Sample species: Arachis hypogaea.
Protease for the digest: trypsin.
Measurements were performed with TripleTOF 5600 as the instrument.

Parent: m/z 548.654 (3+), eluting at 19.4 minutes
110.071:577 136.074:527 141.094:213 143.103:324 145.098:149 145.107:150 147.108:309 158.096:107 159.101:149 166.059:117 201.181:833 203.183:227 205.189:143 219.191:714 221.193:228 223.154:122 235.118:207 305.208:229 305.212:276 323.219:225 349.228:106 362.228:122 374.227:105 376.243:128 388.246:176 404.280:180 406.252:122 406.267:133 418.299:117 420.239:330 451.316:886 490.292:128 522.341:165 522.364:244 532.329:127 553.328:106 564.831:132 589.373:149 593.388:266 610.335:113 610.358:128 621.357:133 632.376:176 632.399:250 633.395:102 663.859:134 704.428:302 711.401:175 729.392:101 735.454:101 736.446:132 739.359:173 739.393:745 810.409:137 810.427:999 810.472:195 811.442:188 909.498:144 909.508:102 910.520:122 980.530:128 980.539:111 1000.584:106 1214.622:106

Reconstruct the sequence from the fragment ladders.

Converting the precursor at m/z 548.654 (3+) to neutral mass gives 1642.940 Da.

In the y series, reading runs from the C-terminus and begins at water plus a proton (19.018):
y1 451.316: +432.298 = K(+304.21)
y2 522.364: +71.048 = A
y3 593.388: +71.024 = A
y5 735.454: +142.066 = a gap consistent with A + A
Subtracting the last y ion from MH+: 908.49 = a gap of unknown composition

From the N-terminus, the b series, with one proton (1.007) as its origin:
b1 406.267: +405.260 = T with the terminal +304.21
b2 553.328: +147.061 = F
b3 610.358: +57.030 = G
b4 739.393: +129.035 = E
b5 810.427: +71.034 = A
b6 909.498: +99.071 = V
b7 980.539: +71.041 = A

Given the precursor mass, the b ion at 980.539 and the y ion at 593.388 break bonds that are 71.03 apart: A

The peptide comes out as [+304.2054]-TFGEAVAAAAK[+304.2054], calculated mass 1642.950 Da.

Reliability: confident, 99%
Matched peaks: 810.427 b5, 451.316 y1, 739.393 b4, 305.212 intact tag, 593.388 y3, 522.364 y2, 711.401 a4, 909.498 b6, 406.267 b1, 610.358 b3, 980.539 b7, 553.328 b2, 735.454 y5